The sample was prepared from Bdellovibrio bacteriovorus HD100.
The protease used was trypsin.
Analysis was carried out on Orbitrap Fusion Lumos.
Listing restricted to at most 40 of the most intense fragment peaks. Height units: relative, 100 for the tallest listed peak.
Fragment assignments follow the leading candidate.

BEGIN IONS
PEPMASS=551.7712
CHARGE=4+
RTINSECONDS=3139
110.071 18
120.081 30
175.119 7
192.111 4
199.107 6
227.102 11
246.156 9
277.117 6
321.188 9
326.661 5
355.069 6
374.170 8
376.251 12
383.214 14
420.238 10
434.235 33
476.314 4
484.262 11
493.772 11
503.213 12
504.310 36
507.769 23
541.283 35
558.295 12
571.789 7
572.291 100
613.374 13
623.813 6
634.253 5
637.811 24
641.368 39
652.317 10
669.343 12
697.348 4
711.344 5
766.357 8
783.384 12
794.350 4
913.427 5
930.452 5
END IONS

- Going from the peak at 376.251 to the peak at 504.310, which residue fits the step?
  With a residue mass of 128.059, glutamine (Q) matches the gap of 128.059.

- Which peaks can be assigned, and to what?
  175.119 y1
246.156 y2
383.214 y3
192.111 y3(2+)
484.262 y4
541.283 y5
669.343 y6
783.384 y7
930.452 y8
376.251 b1
504.310 b2
641.368 b3
321.188 b3(2+)
434.235 b5(2+)
507.769 b6(2+)
572.291 b7(2+)
637.811 b8(2+)
711.344 b9(2+)
652.317 y6-17
326.661 y6-17(2+)
766.357 y7-17
913.427 y8-17
476.314 a2
613.374 a3
199.107 internal-PE-28
227.102 internal-PE
277.117 internal-EF
374.170 internal-PEF
503.213 internal-PEFE
634.253 internal-PEFEM
110.071 Imm-H
120.081 Imm-F

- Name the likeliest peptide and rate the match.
  (+304.21)-AQHPEFEMFNQGTHAR - secure, 99%

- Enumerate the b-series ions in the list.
  b1, b2, b3, b5, b6, b7, b8 and b9.

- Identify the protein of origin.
  nitrite reductase (cytochrome; ammonia-forming) (nrfA, Q6MJF3), residues 295 to 310.

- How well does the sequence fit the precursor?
  Since the calculated m/z is 551.7711, the error works out to +0.2 ppm.

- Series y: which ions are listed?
  y1, y2, y3, y4, y5, y6, y7 and y8.